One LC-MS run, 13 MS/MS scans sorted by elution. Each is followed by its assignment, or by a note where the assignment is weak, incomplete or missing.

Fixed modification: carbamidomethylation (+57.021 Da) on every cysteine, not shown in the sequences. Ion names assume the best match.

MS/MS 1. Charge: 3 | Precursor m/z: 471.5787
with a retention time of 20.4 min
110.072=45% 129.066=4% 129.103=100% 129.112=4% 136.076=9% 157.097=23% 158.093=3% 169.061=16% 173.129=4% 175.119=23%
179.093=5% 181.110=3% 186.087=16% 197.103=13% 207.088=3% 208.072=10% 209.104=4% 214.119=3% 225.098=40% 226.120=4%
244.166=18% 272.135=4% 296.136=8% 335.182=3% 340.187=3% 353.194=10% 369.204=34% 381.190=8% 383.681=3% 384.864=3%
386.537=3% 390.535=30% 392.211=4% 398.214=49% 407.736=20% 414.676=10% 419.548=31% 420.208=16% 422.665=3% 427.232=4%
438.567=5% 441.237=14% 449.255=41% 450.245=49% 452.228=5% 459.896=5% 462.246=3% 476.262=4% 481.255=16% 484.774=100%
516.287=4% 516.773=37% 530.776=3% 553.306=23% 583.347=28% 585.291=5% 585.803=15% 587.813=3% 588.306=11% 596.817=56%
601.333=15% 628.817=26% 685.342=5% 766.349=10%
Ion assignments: immonium H 110.072, a2 129.103, immonium R 129.112, b2 157.097, y1-17 158.093, y1 175.119, b3-18 226.120, y2-17 272.135, int. SHA 296.136, a4 353.194, b4 381.190, y11^3 390.535, y8^2 407.736, y12^3 419.548, y9-64^2 449.255, precursor-64^3 450.245, b5 452.228, y9^2 481.255, y10-64^2 484.774, y5 516.287, y10^2 516.773, y12-64^2 596.817, y12^2 628.817
Sequences that fit:
  GVSHAM(ox)GGR(me2)GGINR - 85%
PTMs: oxidation on M6 and dimethylation on R9
Elemental formula: C56H97N23O18S
Calculated monoisotopic mass: 1411.7103 Da
Species: Homo sapiens
Residues whose order the peaks leave open: G1-V2, G7-R9, G10-N13

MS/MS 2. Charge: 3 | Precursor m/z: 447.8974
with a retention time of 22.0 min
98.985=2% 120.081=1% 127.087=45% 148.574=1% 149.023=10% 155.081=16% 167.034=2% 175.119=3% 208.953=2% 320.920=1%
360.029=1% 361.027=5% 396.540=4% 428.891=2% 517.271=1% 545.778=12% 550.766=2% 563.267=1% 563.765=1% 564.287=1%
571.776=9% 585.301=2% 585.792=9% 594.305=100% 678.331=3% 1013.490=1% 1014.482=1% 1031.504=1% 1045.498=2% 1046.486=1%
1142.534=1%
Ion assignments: immonium F 120.081, a2 127.087, b2 155.081, y1 175.119, y11^3 396.540, y12^3 428.891, y9^2 517.271, y10^2 545.778, y4 564.287, y11-17^2 585.792, y11^2 594.305, y6 678.331
Sequences that fit:
  GPPGGNR(me2)GGFQNR - 85%
PTMs: dimethylation on R7
Elemental formula: C56H88N22O17
Calculated monoisotopic mass: 1340.6698 Da
Species: Homo sapiens
Residues whose order the peaks leave open: G5-R7, F10-N12

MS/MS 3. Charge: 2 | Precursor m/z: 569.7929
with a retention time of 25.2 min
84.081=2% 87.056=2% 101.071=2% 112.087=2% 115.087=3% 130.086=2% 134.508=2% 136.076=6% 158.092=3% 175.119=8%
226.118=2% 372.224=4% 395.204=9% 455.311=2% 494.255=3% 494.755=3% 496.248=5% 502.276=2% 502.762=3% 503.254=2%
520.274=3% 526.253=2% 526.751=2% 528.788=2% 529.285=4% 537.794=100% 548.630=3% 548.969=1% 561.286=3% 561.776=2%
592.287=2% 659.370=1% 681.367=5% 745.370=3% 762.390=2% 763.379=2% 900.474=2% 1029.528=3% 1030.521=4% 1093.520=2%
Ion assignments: immonium N 87.056, a2 101.071, immonium R-17 112.087, immonium Y 136.076, y1-17 158.092, y1 175.119, y3 395.204, precursor-64^2 537.794, precursor-17^2 561.286, y5-64 592.287, y7-64 762.390, b9-64 900.474
Sequences that fit:
  GAR(me2)GLM(ox)NGYR - 25%

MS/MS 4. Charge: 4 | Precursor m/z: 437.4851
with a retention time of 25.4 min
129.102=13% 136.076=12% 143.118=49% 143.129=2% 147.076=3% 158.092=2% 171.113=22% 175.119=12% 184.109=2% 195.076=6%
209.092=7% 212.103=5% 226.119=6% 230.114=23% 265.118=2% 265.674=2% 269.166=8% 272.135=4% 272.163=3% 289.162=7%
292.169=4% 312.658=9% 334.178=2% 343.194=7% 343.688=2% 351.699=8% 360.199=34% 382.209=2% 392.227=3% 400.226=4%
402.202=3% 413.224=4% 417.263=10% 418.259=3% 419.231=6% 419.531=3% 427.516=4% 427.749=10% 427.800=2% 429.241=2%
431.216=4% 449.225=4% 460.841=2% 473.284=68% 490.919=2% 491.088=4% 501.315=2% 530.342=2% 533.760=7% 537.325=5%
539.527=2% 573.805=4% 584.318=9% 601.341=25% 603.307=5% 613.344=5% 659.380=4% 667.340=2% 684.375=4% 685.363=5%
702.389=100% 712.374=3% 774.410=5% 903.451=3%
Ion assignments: no assignments
Sequences that fit: unidentified

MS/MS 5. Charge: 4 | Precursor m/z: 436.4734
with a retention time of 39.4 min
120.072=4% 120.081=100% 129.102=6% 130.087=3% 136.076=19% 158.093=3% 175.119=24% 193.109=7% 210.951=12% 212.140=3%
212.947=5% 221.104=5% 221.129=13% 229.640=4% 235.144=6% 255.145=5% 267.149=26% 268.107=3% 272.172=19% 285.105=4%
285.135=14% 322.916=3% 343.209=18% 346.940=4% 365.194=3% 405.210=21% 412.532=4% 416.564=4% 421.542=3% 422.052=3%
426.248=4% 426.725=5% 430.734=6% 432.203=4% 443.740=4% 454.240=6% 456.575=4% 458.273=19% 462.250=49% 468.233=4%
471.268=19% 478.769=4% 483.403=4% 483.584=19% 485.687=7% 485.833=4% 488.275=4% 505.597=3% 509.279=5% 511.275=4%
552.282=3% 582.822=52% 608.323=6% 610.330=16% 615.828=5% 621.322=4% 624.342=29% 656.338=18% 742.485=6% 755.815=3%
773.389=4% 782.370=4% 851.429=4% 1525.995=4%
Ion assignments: immonium F 120.081, y1-17 158.093, y1 175.119, y2-17 255.145, a2 267.149, y2 272.172, int. FH 285.135, y3 343.209, b3 432.203, y4-17 454.240, y4 471.268, y11^3 483.584, y9^2 582.822, y5 608.323, y10-64^2 624.342, y10^2 656.338
Sequences that fit:
  FFHM(ox)PR(me2)FQHQAPR - 85%
PTMs: oxidation on M4 and dimethylation on R6
Elemental formula: C81H115N25O17S
Calculated monoisotopic mass: 1741.8623 Da
Species: Homo sapiens
Residues whose order the peaks leave open: P5-Q8

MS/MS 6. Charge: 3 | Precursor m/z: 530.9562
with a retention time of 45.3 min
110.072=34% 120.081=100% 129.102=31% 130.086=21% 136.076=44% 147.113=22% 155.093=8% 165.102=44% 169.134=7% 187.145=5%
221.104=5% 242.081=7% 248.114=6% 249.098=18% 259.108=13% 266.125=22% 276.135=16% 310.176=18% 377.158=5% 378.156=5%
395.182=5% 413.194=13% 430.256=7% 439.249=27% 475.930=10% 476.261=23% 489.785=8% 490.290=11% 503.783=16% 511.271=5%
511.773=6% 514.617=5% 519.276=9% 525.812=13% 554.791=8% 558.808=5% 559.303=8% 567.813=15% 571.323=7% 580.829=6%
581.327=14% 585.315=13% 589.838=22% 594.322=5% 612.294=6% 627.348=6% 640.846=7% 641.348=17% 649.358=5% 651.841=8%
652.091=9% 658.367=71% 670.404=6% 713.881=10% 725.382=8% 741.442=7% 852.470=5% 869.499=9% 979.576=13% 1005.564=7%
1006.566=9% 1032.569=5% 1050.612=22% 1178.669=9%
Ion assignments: immonium H 110.072, immonium F 120.081, y1-18 129.102, y1-17 130.086, immonium Y 136.076, y1 147.113, b2-17 259.108, int. QH 266.125, b2 276.135, y2 310.176, b3-18 395.182, b3 413.194, y10^3 439.249, y7^2 490.290, b8^2 511.271, b8^2 M+1 511.773, y8^2 525.812, b9-18^2 558.808, b9-17^2 559.303, b9^2 567.813, y9-17^2 581.327, y9^2 589.838, b5 612.294, b10^2 641.348, y10^2 658.367, int. PR(me2)QLF 670.404, b11-18^2 713.881, y7 979.576, y8 1050.612, y9 1178.669
Sequences that fit:
  FQHQAPR(me2)QLFYK - 85%
PTMs: dimethylation on R7
Elemental formula: C76H111N21O17
Calculated monoisotopic mass: 1589.8467 Da
Species: Homo sapiens
Residues whose order the peaks leave open: F1-Q2, P6-Q8

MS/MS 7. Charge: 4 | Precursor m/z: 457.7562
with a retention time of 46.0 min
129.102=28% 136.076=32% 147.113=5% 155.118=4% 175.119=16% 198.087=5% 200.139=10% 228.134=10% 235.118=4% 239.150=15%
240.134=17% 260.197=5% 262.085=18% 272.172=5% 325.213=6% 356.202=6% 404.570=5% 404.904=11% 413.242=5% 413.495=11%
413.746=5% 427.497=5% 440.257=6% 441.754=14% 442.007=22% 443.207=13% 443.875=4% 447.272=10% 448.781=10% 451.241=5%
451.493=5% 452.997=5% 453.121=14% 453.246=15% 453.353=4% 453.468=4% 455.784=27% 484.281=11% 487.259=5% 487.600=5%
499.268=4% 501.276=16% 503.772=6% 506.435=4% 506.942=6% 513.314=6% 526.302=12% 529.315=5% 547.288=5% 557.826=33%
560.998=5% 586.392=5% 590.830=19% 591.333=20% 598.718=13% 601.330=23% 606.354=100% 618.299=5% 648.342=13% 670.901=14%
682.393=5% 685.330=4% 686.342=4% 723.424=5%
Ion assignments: y1 175.119, b3-64 198.087, b3 262.085, y2 272.172, y12^3 404.570, precursor-64^4 441.754, precursor-64^4 M+1 442.007, y13^3 447.272, y9^2 455.784, y5 513.314, y10^2 529.315, y11^2 557.826, y12^2 606.354
Sequences that fit:
  GGM(ox)VQKPGFGVGR(me2)GLAPR - 85%
PTMs: oxidation on M3 and dimethylation on R13
Elemental formula: C80H134N26O21S
Calculated monoisotopic mass: 1826.9938 Da
Species: Homo sapiens
Residues whose order the peaks leave open: G1-M3, V4-Q5, G10-R13, G14-A16

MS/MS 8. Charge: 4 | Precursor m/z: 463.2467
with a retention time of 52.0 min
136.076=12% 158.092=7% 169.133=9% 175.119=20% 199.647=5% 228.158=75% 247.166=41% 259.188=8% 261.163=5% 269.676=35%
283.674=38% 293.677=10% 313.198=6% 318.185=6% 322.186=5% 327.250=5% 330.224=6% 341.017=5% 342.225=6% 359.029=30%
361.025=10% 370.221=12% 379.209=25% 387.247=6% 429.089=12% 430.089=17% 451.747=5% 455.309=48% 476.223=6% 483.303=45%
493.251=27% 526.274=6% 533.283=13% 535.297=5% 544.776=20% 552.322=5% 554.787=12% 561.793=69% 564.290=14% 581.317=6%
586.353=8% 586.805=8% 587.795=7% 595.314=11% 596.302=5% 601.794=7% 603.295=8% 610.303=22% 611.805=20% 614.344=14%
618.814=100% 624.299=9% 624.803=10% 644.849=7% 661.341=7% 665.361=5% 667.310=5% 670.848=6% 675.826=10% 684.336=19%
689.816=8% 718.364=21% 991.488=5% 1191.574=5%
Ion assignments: immonium Y 136.076, y1-17 158.092, y1 175.119, b3 313.198, y2 322.186, a4 342.225, b4 370.221, y3 379.209, y8^2 451.747, a5 455.309, y4-17 476.223, b5 483.303, y4 493.251, y9^2 533.283, y10^2 561.793, y5 564.290, a6 586.353, b11-17^2 586.805, b11^2 595.314, y11-17^2 610.303, b6 614.344, y11^2 618.814, y6 661.341, b13-17^2 670.848, y12-17^2 675.826, y12^2 684.336, y7 718.364
Sequences that fit:
  GAR(me2)GLMNGYR(me2)GPANGFR - 85%
PTMs: dimethylation on R3 and dimethylation on R10
Elemental formula: C80H128N28O21S
Calculated monoisotopic mass: 1848.9530 Da
Species: Homo sapiens
Residues whose order the peaks leave open: G1-R3

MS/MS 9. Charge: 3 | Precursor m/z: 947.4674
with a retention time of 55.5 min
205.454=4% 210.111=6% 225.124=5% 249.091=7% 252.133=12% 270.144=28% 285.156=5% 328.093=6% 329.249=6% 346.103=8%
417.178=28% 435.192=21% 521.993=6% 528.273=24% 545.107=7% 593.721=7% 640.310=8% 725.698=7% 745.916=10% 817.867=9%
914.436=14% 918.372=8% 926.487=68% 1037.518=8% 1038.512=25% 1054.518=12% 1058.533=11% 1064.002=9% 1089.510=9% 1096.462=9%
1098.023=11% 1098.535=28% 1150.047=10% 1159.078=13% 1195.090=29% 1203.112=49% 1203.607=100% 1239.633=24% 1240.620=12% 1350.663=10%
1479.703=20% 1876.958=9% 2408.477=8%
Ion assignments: int. TM(ox) 249.091, b3-18 270.144, b4-18 417.178, b4 435.192, y5 528.273, y9 926.487, y10-17 1037.518, y10-17 M+1 1038.512, y20^2 1054.518, y21-17^2 1089.510, y21^2 1098.023, y23^2 1203.112, y23^2 M+1 1203.607, y12 1239.633, y13-17 1350.663
Sequences that fit:
  VSTM(ox)PLSTSSHSLQQGQQPTSLHTTVA with an M+1 precursor - 60%

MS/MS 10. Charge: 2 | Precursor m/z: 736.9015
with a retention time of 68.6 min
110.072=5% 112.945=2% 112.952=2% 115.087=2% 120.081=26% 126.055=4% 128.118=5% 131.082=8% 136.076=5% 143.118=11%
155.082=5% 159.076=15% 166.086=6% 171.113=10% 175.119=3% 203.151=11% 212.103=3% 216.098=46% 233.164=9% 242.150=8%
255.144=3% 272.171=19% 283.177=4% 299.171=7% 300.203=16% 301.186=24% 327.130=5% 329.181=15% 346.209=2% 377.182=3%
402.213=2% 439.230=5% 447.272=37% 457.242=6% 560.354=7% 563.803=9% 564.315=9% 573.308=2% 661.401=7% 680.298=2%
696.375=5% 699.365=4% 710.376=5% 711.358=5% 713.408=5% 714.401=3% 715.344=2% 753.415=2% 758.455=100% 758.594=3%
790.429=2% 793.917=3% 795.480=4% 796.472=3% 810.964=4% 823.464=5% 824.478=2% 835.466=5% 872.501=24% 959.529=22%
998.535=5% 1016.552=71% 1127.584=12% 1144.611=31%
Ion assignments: immonium F 120.081, a2 131.082, int. GL-28 143.118, b2 159.076, int. GL 171.113, y1 203.151, int. NP 212.103, b3 216.098, int. LQ 242.150, y2-17 283.177, int. GLQ 299.171, y2 300.203, a4 301.186, b4 329.181, b5-18 439.230, y3 447.272, b5 457.242, y4 560.354, y10-18^2 563.803, y5 661.401, b8 715.344, y6 758.455, y7 872.501, y8 959.529, y9-18 998.535, y9 1016.552, y10-17 1127.584, y10 1144.611
Sequences that fit:
  SAGLQGSNPTIFPR(me2) - 90%
PTMs: dimethylation on R14
Elemental formula: C65H105N19O20
Calculated monoisotopic mass: 1471.7783 Da
Species: Homo sapiens
Residues whose order the peaks leave open: S1-A2

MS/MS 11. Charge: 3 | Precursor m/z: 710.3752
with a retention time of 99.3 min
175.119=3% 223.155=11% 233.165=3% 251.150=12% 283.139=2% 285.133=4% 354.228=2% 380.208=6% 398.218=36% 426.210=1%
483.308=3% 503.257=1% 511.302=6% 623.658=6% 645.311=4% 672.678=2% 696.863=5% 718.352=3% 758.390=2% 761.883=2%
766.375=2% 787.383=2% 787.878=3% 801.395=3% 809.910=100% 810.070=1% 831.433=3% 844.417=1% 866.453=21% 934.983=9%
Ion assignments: y1 175.119, int. HL-28 223.155, a2 233.165, int. HL 251.150, int. FH 285.133, b3-18 380.208, b3 398.218, a4 483.308, b4 511.302, y15^3 623.658, y6 645.311, y16^3 672.678, y11^2 696.863, y7 758.390, y13-17^2 801.395, y13^2 809.910, y14^2 866.453, y15^2 934.983
Sequences that fit:
  LFHLPEYTWR(me2)LPCGGVR - 35%

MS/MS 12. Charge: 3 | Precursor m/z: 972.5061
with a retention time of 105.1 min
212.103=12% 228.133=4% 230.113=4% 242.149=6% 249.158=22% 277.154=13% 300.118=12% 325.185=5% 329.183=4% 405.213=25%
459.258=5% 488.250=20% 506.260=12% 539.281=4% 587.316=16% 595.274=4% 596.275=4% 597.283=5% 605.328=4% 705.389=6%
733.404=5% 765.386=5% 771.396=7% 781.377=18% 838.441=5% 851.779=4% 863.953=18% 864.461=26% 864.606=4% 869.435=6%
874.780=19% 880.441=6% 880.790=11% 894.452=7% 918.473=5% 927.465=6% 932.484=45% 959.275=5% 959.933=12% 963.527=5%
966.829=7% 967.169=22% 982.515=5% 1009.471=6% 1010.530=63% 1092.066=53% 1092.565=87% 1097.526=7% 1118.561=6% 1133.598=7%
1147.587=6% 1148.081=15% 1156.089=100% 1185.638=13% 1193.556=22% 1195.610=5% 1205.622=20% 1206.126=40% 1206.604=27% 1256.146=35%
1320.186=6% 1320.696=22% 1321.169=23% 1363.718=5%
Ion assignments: int. QT-18 212.103, int. VQ 228.133, int. QT 230.113, int. LQ 242.149, a2 249.158, b2 277.154, int. QTV 329.183, b3 405.213, b4-18 488.250, b4 506.260, b5-18 587.316, b5 605.328, y14^2 863.953, y14^2 M+1 864.461, y7 927.465, y15^2 932.484, precursor-17^3 966.829, precursor-17^3 M+1 967.169, y17^2 1010.530, y18^2 1092.066, y18^2 M+1 1092.565, y19-17^2 1147.587, y19-17^2 M+1 1148.081, y19^2 1156.089, y20^2 1205.622, y20^2 M+1 1206.126, y21^2 1256.146, y22^2 1320.186
Sequences that fit:
  YLQTVQYGVHGNFPR(me2)LSYPTFFPR - 30%

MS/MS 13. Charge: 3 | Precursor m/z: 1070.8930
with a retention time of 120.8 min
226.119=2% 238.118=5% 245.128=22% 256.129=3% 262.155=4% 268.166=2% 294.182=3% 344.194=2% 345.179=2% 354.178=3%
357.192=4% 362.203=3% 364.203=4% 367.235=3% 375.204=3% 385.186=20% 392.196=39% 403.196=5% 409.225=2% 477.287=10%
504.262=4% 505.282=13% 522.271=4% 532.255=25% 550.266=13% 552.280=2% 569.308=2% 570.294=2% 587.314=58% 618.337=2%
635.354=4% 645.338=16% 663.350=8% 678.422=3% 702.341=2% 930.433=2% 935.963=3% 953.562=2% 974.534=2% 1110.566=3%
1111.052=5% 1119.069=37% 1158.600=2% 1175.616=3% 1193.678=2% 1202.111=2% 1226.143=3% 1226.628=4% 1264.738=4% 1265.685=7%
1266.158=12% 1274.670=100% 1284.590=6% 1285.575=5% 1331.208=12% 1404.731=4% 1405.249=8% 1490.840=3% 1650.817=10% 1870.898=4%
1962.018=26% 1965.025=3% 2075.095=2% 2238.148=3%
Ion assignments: int. PQ 226.119, b3-18 238.118, int. PF 245.128, b3 256.129, int. IPG 268.166, y3-18 344.194, y3-17 345.179, int. PQQ 354.178, y3 362.203, int. PGLV 367.235, a4 375.204, b4-18 385.186, int. PFF 392.196, b4 403.196, int. PFFI 505.282, a5 522.271, b5-18 532.255, b5 550.266, y5-18 569.308, y5-17 570.294, y5 587.314, a6 635.354, b6-18 645.338, b6 663.350, y6 702.341, y8 930.433, y16^2 935.963, b9 974.534, y20-17^2 1110.566, y20^2 1119.069, y21^2 1175.616, y22^2 1226.143, y23-17^2 1266.158, y23^2 1274.670, y11 1284.590, y24^2 1331.208, y25^2 1404.731, y16 1870.898
Sequences that fit:
  SAPFFIPTIPGLVPR(me2)YAAPEQNNDPQQSK - 35%

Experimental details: Sample organism: Homo sapiens. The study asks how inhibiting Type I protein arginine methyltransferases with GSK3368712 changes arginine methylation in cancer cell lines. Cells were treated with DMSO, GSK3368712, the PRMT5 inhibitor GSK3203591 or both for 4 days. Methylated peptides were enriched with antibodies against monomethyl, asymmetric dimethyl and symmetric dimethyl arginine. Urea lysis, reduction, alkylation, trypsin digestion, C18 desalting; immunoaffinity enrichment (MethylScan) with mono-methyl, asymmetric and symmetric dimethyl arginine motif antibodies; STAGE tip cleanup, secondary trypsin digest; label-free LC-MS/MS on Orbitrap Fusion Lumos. Digestion was done with trypsin. Precursor fragmentation: HCD.